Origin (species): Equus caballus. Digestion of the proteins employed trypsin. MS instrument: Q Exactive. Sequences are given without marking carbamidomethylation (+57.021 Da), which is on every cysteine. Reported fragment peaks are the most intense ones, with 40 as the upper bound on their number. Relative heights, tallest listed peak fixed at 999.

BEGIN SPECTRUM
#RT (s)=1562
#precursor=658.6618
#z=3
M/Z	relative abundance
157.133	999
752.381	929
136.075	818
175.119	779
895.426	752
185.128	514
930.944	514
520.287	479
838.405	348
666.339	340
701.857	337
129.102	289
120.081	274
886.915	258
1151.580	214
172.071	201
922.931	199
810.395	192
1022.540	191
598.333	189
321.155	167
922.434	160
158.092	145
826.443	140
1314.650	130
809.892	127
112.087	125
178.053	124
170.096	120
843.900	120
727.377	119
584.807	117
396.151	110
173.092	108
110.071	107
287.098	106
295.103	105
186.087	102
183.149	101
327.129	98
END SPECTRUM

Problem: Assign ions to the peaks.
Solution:
175.119	y1 +R
598.333	y4 +IFY
727.377	y5 +E
826.443	y6 +V
520.287	y8^2 +GR
584.807	y9^2 +E
666.339	y10^2 +Y
701.857	y11^2 +A
752.381	y12^2 +T
809.892	y13^2 +D
838.405	y14^2 +G
895.426	y15^2 +N
930.944	y16^2 +A
185.128	b2 +LA
158.092	y1-NH3
321.155	y2-NH3
1022.540	y8-NH3
1151.580	y9-NH3
1314.650	y10-NH3
886.915	y15-NH3^2
922.434	y16-NH3^2
157.133	a2
172.071	internal-NG
173.092	internal-TA
186.087	internal-AN
287.098	internal-NGD
112.087	immonium R-NH3
120.081	immonium F
136.075	immonium Y
810.395	y13^2 13C
922.931	y16-NH3^2 13C

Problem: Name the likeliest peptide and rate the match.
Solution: LANGDTAYEGRVEIFYR
Assignment confidence: very high, 99%

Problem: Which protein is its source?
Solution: Galectin-3-binding protein (LGALS3BP, A0A3Q2I8H8), residues 26 to 42.

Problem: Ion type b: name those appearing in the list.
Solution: b2.

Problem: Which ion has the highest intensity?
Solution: m/z: 157.133 | Ion: a2 | Description: the first 2 residues (LA), charge 1+, minus CO